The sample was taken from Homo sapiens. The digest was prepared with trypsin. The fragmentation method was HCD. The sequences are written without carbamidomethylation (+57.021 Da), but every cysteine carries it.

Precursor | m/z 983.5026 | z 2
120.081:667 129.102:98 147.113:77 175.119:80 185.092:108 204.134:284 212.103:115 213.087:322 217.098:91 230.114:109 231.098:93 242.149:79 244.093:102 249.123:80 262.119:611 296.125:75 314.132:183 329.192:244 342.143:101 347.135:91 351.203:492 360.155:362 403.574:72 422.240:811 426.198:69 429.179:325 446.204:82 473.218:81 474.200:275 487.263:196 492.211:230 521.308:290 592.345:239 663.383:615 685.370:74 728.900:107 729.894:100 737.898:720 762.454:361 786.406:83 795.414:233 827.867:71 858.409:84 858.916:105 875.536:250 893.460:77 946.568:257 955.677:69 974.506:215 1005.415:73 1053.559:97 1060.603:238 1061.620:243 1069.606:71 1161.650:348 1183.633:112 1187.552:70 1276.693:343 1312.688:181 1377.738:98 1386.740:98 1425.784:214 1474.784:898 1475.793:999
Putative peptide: QTFN(deam)PTDTNALVAAVAFGK 60% / Q(deam)TFNPTDTNALVAAVAFGK 40%
These differ only in where the modification sits.
Protein match: Mediator of RNA polymerase II transcription subunit 8 (MED8, Q96G25)
Position in protein: 171-189
Organism: Homo sapiens
Observed mass: 1964.991 Da
Ion assignments, assuming the first: 147.113 y1; 204.134 y2; 351.203 y3; 422.240 y4; 521.308 y5; 592.345 y6; 663.383 y7; 762.454 y8; 875.536 y9; 946.568 y10; 1276.693 y13; 1377.738 y14; 1474.784 y15; 737.898 y15++; 795.414 y16++; 230.114 b2; 492.211 b4; 129.102 y1-H2O; 728.900 y15-H2O++; 786.406 y16-H2O++; 212.103 b2-H2O; 213.087 b2-NH3; 360.155 b3-NH3; 474.200 b4-H2O; 242.149 int(VAA); 249.123 int(TF); 296.125 int(N(deam)PT-H2O); 314.132 int(N(deam)PT); 120.081 F immonium; 1475.793 y15 isotope